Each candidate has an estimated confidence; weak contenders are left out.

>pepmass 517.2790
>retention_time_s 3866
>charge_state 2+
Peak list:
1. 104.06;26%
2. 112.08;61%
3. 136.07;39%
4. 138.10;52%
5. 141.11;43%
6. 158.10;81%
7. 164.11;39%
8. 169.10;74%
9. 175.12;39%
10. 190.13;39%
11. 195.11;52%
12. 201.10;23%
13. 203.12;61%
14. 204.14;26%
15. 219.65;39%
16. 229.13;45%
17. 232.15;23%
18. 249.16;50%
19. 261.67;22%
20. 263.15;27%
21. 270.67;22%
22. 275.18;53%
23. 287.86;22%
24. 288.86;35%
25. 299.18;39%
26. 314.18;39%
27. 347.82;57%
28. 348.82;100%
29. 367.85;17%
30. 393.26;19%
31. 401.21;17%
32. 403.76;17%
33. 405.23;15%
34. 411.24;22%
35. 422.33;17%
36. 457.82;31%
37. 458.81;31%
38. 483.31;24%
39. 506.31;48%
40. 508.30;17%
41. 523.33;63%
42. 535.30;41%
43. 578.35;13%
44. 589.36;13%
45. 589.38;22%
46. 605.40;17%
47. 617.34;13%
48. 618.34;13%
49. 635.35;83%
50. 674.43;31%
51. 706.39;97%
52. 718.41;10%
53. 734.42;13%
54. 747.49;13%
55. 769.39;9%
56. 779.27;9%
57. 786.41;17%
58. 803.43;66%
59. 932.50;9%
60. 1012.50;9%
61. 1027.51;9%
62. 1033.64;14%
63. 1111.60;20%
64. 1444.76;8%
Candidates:
#1 MVPAELFAR [0.99]
Monoisotopic mass: 1032.5426 Da; Bond coverage: 5 of 8; Neutral mass: 1032.543 Da
Peaks accounted for:
y1 175.12
y4 506.31
y5 635.35
y6 706.39
y7 803.43
y2-NH3 229.13
y5-H2O 617.34
y7-NH3 786.41
a2 203.12

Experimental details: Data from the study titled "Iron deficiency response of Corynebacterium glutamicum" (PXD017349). Sample: Corynebacterium glutamicum ATCC 13032. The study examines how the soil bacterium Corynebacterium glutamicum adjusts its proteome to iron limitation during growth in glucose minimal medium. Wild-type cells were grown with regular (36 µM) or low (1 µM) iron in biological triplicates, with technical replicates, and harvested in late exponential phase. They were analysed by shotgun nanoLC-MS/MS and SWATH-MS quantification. Sample details: strain: ATCC 13032; genotype: wild type; material: cells; medium: glucose minimal medium; time: late exponential phase; treatment: regular iron; dose: 36 µM iron. Digest: trypsin. Run on TripleTOF 6600.